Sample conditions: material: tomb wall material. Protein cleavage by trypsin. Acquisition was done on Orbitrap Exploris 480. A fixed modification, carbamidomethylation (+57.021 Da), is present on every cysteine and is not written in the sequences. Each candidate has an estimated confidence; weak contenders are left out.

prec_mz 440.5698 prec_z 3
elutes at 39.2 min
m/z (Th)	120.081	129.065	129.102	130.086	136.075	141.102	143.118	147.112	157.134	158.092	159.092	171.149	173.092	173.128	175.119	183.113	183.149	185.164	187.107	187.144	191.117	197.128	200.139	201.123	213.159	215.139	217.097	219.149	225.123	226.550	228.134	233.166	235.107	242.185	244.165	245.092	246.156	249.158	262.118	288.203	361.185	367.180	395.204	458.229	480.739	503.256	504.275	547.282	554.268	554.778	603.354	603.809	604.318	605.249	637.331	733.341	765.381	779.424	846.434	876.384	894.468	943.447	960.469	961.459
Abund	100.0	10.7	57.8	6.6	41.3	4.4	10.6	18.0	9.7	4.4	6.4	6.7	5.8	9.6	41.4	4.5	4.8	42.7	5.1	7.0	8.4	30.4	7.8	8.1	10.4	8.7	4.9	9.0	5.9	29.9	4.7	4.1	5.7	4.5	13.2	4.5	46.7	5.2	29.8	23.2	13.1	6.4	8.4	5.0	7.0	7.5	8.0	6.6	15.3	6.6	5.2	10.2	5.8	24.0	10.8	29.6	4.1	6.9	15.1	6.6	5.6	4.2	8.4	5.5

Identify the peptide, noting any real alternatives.
1. IVFNIKEDDAR (99%)

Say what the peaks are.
{"175.119": "y1", "246.156": "y2", "361.185": "y3", "605.249": "y5", "733.341": "y6", "367.180": "y6^2", "846.434": "y7", "960.469": "y8", "480.739": "y8^2", "554.268": "y9^2", "603.809": "y10^2", "213.159": "b2", "158.092": "y1-NH3", "943.447": "y8-NH3", "185.164": "a2", "200.139": "int(NI-CO)", "228.134": "int(NI)", "242.185": "int(IK)", "262.118": "int(FN)", "120.081": "imm(F)"}

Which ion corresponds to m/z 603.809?
You are looking at y10^2 at m/z 603.809, which corresponds to the last 10 residues (VFNIKEDDAR), charge 2+.

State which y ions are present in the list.
y1, y2, y3, y5, y6, y7, y8, y9 and y10.

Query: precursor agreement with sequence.
The calculated m/z comes out at 440.5700, for an error of -0.4 ppm.

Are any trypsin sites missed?
After K6; 1 in total.